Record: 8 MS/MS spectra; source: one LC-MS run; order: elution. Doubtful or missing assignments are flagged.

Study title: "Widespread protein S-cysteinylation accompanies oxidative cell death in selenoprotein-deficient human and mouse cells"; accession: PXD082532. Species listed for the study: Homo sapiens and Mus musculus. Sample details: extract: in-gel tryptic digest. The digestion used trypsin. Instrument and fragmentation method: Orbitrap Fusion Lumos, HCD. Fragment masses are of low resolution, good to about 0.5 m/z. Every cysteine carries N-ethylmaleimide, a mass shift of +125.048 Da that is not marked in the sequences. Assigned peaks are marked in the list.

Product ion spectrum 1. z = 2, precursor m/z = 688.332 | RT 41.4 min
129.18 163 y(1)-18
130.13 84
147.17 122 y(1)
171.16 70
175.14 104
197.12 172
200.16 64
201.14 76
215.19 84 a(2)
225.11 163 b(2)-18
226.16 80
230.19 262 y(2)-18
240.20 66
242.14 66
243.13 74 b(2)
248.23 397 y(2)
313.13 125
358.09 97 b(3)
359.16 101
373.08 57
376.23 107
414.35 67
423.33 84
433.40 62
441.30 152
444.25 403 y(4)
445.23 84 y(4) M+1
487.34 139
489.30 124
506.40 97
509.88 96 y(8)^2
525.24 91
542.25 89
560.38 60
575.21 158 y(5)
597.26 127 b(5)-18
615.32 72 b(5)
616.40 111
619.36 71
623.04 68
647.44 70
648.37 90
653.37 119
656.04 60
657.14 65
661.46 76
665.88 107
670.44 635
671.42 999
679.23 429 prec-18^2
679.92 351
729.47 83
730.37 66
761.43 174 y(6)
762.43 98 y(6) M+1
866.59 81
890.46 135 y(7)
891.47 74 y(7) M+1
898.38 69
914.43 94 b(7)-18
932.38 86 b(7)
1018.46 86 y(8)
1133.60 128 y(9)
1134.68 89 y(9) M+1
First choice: (+42.01)-AEDKEWMPVTK
ID confidence: medium, 70%

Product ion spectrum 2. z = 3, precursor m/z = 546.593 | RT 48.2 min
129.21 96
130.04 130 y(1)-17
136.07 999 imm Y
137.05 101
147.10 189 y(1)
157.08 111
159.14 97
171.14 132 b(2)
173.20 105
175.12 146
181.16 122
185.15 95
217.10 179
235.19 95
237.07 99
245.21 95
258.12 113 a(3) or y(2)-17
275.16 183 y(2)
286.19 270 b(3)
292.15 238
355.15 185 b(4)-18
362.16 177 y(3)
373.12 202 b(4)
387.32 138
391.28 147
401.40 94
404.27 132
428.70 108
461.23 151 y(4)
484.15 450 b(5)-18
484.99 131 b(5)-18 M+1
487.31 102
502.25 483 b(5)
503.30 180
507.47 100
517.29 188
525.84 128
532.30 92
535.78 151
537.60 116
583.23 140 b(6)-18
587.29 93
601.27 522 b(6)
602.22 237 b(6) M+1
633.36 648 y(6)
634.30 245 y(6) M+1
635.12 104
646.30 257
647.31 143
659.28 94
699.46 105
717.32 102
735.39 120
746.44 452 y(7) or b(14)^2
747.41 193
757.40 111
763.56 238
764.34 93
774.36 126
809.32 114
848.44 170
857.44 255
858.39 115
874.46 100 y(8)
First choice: (+26.02)-SGDSEVYQLGDVSQK
ID confidence: fairly high, 90%

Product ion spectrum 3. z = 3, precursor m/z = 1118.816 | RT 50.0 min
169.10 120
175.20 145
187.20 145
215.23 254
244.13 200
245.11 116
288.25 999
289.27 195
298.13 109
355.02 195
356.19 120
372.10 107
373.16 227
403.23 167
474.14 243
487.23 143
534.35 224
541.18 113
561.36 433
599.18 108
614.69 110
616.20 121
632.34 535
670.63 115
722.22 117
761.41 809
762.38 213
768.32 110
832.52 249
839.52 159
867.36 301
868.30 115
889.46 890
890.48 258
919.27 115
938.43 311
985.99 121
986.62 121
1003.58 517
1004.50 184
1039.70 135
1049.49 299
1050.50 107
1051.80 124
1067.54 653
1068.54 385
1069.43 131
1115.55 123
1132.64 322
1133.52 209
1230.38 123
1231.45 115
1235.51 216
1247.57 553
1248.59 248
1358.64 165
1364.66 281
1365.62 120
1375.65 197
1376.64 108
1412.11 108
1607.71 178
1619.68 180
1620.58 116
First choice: no confident match

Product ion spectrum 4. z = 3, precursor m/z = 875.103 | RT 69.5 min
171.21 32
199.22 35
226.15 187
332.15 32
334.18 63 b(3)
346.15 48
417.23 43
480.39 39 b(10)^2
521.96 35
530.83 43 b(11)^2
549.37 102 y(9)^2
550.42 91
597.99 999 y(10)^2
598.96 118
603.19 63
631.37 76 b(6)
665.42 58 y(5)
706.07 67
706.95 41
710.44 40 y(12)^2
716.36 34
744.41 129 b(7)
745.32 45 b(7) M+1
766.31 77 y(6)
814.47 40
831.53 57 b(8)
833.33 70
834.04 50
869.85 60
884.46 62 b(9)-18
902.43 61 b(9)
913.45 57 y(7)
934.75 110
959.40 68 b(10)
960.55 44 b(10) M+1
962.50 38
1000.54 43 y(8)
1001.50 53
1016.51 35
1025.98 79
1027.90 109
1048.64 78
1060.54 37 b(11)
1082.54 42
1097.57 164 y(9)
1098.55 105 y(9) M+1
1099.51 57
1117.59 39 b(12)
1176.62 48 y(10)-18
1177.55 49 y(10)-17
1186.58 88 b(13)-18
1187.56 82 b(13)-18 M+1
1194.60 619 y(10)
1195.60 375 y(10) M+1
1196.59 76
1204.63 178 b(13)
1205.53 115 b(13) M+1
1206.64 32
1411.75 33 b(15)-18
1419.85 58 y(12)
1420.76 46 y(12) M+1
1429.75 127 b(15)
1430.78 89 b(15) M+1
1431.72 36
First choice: (+26.02)-LGHPEALSAGTGSPQPPSFTYAQQR
ID confidence: very low, 30%

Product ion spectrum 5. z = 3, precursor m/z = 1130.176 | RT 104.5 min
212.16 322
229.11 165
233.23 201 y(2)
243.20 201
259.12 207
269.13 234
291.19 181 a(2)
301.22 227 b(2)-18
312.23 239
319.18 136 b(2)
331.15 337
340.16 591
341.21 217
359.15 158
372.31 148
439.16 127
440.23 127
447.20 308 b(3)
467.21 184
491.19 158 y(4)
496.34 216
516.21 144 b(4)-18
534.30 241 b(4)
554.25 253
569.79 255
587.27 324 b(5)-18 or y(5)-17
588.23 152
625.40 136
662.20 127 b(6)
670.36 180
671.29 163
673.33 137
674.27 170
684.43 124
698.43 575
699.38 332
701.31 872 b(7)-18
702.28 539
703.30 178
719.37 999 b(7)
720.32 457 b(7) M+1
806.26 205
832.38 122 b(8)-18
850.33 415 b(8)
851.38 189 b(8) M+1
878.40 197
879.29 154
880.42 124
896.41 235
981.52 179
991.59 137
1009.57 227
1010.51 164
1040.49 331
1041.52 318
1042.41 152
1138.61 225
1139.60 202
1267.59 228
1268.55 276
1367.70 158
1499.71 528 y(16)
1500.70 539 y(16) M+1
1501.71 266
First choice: (+42.01)-LYQSAGGMPGGMPGGFPGGGAPPSGGASSGPTIEEVD
ID confidence: low, 40%

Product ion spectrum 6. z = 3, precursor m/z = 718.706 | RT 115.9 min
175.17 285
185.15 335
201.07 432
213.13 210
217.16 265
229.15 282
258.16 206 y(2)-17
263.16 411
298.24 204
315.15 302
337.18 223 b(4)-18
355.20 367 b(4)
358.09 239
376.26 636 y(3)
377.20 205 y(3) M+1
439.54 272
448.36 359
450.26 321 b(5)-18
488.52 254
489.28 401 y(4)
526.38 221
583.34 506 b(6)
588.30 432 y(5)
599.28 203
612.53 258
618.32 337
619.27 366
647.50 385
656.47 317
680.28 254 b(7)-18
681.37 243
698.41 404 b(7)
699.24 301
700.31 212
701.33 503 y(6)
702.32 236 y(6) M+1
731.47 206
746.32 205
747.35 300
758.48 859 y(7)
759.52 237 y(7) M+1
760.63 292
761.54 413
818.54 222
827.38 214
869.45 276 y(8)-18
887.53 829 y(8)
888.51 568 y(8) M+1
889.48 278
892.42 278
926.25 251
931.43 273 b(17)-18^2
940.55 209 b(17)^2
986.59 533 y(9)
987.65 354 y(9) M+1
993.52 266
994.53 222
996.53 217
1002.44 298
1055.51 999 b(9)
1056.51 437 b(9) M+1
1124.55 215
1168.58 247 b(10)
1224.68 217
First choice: (+26.02)-LGGTIDDCELVEGLVLTQK
ID confidence: medium, 75%

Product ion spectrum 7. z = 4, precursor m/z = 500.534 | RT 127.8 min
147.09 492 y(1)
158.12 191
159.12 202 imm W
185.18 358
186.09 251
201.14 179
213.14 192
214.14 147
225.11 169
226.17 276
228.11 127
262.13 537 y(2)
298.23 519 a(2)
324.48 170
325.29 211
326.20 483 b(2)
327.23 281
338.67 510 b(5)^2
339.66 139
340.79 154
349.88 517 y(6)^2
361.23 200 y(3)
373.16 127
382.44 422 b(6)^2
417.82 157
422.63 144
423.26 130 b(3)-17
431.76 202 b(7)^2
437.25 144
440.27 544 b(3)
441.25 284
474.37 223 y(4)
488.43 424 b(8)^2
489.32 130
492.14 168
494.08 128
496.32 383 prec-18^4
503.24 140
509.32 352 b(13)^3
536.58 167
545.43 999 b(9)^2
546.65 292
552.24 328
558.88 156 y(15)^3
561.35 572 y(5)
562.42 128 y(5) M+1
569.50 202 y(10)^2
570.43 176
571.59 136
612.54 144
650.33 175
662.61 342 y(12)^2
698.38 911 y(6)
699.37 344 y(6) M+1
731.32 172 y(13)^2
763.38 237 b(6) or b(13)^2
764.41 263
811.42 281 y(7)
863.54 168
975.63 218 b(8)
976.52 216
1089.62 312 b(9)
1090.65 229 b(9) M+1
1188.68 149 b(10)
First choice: (+26.02)-IWNVHSVLNVLHSLVDK
ID confidence: fairly high, 85%

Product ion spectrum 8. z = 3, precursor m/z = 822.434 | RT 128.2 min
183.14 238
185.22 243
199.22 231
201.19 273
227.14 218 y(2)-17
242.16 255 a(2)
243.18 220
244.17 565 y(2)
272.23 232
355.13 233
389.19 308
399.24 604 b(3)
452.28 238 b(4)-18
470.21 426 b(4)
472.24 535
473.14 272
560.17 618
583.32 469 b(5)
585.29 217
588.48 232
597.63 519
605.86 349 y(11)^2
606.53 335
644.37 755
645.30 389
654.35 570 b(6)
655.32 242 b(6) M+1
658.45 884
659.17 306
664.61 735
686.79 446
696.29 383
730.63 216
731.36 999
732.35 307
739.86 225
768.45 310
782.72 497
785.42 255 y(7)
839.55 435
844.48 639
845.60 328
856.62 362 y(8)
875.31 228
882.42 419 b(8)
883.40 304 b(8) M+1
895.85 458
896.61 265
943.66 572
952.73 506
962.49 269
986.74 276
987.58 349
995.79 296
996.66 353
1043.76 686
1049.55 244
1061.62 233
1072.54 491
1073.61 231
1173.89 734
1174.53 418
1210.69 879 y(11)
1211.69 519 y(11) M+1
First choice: (+42.01)-NLEALALDLMEPEQAVDLTLPK
ID confidence: fairly high, 85%